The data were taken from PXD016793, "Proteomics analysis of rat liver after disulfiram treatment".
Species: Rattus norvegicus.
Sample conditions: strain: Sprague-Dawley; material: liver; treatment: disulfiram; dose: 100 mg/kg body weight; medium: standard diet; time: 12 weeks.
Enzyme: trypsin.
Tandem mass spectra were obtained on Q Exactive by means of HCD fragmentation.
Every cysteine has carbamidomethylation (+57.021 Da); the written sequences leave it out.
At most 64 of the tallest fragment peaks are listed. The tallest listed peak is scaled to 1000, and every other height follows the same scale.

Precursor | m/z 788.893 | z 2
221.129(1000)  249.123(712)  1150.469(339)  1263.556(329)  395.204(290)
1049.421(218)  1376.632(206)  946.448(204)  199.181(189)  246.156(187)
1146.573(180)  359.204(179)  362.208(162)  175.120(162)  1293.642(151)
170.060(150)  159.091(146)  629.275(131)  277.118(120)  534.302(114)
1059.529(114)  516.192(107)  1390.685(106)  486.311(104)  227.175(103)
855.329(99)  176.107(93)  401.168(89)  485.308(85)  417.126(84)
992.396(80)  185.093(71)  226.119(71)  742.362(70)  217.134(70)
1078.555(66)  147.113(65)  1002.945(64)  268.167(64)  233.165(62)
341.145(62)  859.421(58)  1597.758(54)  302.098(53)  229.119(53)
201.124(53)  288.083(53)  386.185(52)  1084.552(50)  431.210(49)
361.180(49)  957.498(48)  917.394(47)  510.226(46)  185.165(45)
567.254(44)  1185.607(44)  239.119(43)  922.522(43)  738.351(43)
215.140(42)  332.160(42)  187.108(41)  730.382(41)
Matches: {"WPFSLSEQQLDAR": "confident"}
Formula: C71H105N19O22 | Calculated mass: 1575.7682 Da | Matched intensity: 18% | Source protein: Sorting nexin-27 (Snx27, Q8K4V4) | Residues: 221-233 | Taxon: Rattus norvegicus | Order not fixed by the main ion series: Q8-L10
What each peak is: 946.45 is y8+; 246.16 is y2+; 1146.57 is y10+; 175.12 is y1+; 1293.64 is y11+; 159.09 is immonium W; 1059.53 is y9+; 1390.69 is y12+; 859.42 is y7+; 431.21 is b3+; 361.18 is y3+; 730.38 is y6+